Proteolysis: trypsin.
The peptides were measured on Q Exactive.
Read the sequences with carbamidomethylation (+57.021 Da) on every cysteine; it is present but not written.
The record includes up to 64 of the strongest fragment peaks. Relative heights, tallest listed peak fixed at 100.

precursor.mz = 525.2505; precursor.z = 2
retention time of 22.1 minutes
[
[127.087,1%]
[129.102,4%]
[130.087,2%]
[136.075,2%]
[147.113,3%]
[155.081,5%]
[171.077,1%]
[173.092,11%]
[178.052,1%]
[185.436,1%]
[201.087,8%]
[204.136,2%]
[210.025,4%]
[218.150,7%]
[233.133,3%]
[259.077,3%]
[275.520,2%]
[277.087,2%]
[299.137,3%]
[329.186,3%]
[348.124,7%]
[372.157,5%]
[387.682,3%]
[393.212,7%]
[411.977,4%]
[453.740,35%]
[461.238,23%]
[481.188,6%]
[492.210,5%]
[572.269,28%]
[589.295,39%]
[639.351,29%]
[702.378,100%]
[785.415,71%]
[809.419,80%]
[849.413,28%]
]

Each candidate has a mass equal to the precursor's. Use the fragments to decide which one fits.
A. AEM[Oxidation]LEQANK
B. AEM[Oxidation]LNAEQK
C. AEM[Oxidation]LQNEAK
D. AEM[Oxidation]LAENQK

Option C: AEM[Oxidation]LQNEAK.

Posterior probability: 99%
Explained peaks: {"129.102": "y1-H2O", "130.087": "y1-NH3", "147.113": "y1", "173.092": "a2", "201.087": "b2", "218.150": "y2", "259.077": "int. EM[Oxidation]-H2O", "277.087": "int. EM[Oxidation]", "329.186": "y3-H2O", "348.124": "b3", "461.238": "y4", "572.269": "y5-NH3", "589.295": "y5", "702.378": "y6", "785.415": "y7-CH4SO", "849.413": "y7"}